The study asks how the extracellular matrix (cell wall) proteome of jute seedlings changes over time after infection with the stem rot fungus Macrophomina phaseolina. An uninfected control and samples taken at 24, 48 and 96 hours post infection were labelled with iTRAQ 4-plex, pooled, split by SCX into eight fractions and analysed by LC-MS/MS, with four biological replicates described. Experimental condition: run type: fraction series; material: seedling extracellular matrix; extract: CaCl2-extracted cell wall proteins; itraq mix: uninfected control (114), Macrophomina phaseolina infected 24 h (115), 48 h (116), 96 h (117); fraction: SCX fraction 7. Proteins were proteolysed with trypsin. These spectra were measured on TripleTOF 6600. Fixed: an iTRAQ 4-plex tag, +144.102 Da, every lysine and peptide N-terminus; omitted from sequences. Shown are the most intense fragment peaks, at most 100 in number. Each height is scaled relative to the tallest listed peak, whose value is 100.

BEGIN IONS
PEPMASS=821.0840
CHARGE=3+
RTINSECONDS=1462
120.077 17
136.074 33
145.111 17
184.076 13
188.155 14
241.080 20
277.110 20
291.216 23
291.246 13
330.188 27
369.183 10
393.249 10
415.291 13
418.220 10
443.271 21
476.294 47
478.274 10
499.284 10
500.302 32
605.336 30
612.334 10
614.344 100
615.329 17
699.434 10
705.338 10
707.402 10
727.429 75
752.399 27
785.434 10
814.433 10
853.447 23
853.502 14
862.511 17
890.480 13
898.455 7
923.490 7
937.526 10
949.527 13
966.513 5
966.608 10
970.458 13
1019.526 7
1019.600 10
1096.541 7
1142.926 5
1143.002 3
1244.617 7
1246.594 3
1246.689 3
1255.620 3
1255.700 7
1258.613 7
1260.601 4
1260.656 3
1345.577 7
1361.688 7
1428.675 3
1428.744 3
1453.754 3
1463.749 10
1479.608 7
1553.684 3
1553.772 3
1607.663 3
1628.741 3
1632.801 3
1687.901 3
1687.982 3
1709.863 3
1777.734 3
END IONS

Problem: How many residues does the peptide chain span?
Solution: A total of 19 residues.

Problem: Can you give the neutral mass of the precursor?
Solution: Evaluating 3 × (m/z − 1.00728) gives 2460.230 Da.

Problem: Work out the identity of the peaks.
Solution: b_5 at 614.344; b_6 at 727.429; y_3 at 476.294; imm Y at 136.074; b_4 at 500.302; y_4 at 605.336; b_2 at 330.188; y_5 at 752.399; y_1 at 291.216; y_6 at 853.447; b_3 at 443.271; intact tag at 145.111; a_1 at 188.155; a_3 at 415.291; b_7 at 890.480; y_7-NH3 at 949.527; y_6-H2O(2+) at 418.220; a_6 at 699.434; y_8-NH3 at 1096.541; b_10-NH3 at 1244.617; y_7 at 966.513; y_12-H2O at 1553.772; b_14 at 1709.863

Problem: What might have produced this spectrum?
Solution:
1) ANLGNLYQENSM[Oxidation]LTFEGQK | 0.98

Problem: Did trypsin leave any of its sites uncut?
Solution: No, none.

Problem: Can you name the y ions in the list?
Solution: y1, y3, y4, y5, y6 and y7.